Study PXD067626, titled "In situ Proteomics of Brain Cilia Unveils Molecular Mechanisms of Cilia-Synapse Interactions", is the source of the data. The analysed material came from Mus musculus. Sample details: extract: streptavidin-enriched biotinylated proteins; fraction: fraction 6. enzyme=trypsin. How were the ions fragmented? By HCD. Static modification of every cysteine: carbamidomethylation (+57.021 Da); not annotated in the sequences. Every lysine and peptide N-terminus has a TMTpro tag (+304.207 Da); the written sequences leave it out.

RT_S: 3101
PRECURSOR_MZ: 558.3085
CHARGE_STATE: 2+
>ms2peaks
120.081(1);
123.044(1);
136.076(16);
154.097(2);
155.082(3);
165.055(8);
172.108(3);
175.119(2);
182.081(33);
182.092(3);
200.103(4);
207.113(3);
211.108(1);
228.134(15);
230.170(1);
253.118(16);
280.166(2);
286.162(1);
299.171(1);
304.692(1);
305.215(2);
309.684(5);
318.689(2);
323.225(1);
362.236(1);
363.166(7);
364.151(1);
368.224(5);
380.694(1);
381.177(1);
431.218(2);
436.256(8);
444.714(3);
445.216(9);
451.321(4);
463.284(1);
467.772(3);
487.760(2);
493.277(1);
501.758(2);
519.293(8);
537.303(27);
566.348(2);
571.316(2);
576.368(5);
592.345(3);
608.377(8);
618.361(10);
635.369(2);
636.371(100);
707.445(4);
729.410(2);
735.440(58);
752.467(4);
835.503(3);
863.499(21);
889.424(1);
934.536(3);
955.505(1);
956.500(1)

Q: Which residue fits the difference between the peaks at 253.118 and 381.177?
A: The match is glutamine (Q): gap 128.059, residue mass 128.059.

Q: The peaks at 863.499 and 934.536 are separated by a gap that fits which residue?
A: Observed 71.037, residue mass 71.037, matched to alanine (A).

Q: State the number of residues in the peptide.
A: 7 residues in total.

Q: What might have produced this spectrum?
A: MTVVQAY (confidence 99%)

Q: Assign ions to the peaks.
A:
mz,ion
136.08,imm. Y
172.11,internal-QA-CO
182.08,y1
200.10,internal-QA
228.13,internal-VQ
253.12,y2
299.17,internal-VQA
305.22,intact tag
363.17,y3-H2O
364.15,y3-NH3
381.18,y3
436.26,b1
519.29,b2-H2O
537.30,b2
608.38,a3
618.36,b3-H2O
636.37,b3
707.45,a4
735.44,b4
835.50,a5
863.50,b5
934.54,b6